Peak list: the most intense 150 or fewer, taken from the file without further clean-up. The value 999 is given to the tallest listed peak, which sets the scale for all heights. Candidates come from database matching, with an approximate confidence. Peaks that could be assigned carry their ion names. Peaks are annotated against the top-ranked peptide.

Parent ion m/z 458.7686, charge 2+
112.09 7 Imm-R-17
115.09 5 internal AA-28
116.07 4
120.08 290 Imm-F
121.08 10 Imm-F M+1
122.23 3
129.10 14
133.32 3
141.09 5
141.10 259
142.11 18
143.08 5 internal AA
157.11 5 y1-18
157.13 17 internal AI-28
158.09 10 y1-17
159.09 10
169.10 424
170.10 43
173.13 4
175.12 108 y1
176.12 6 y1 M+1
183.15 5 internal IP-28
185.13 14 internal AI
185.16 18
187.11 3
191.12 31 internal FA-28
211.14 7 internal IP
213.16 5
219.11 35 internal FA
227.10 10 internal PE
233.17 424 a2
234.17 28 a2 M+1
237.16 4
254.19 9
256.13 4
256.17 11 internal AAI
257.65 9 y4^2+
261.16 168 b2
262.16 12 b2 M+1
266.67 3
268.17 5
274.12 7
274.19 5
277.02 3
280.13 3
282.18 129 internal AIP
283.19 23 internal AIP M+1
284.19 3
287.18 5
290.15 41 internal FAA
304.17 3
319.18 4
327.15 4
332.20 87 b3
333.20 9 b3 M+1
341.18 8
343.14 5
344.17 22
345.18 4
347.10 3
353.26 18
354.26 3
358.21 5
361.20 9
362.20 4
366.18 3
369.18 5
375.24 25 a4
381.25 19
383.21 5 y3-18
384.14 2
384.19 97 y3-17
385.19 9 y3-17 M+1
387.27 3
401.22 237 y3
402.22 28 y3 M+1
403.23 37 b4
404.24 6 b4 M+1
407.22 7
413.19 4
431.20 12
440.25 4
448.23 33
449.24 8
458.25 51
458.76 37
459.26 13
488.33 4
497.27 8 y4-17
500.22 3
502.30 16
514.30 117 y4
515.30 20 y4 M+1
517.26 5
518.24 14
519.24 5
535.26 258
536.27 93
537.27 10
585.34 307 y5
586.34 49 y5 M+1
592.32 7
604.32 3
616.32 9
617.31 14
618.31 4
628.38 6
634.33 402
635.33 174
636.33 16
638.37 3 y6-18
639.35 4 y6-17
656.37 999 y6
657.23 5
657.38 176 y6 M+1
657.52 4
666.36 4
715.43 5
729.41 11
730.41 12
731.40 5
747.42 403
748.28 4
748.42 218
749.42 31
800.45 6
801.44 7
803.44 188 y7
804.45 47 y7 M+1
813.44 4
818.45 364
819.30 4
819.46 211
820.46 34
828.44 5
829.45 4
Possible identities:
  LFAAIPER - secure, 99%
Modifications: none
Calculated mass: 915.5178 Da
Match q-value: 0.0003
Species: Methanococcus maripaludis
Neutral mass: 915.523 Da

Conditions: Organisms in this study: Nitratidesulfovibrio vulgaris str. Hildenborough and Methanococcus maripaludis S2. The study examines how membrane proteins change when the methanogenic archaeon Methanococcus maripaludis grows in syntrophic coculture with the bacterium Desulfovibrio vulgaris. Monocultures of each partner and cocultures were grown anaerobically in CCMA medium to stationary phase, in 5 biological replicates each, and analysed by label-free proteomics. Sample details: treatment: monoculture; material: whole cells; medium: CCMA medium, anaerobic, 37 °C; time: stationary phase. Digestion of the proteins employed trypsin. These are HCD spectra acquired on Orbitrap Exploris 480.